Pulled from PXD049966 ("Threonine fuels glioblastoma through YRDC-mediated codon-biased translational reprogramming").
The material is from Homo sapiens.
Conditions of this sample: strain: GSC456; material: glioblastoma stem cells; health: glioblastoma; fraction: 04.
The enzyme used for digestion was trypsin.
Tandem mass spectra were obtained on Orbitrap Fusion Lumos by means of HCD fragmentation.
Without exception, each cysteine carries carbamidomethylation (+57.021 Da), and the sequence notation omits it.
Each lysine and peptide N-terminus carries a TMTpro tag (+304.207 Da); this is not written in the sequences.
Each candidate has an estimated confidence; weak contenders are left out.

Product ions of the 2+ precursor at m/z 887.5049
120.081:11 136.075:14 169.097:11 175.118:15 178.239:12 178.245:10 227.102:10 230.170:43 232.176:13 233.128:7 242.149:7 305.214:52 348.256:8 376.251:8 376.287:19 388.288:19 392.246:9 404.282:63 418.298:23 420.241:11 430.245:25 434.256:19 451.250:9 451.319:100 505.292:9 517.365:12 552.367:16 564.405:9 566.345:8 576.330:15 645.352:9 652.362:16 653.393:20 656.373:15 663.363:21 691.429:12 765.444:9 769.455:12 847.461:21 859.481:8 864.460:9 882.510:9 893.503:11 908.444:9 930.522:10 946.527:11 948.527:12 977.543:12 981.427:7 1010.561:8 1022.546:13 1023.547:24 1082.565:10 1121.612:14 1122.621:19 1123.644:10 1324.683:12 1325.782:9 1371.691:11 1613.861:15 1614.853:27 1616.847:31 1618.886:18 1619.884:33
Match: EAFLQEVW[Oxidation]K
Posterior probability: 90%
Close rivals: none
Modified residues: oxidation on W8 | Calculated mass: 1772.9958 Da | Explained intensity: 27% | Bonds covered: 8 of 8 | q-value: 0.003 | Protein: Valine--tRNA ligase (VARS1, P26640) | Observed mass: 1772.995 Da
Marked peaks: 120.081: immonium F; 305.214: tag ion; 434.256: b1; 451.319: y1; 505.292: b2; 652.362: b3; 653.393: y2; 765.444: b4; 893.503: b5; 1022.546: b6; 1121.612: b7; 1122.621: b7 iso1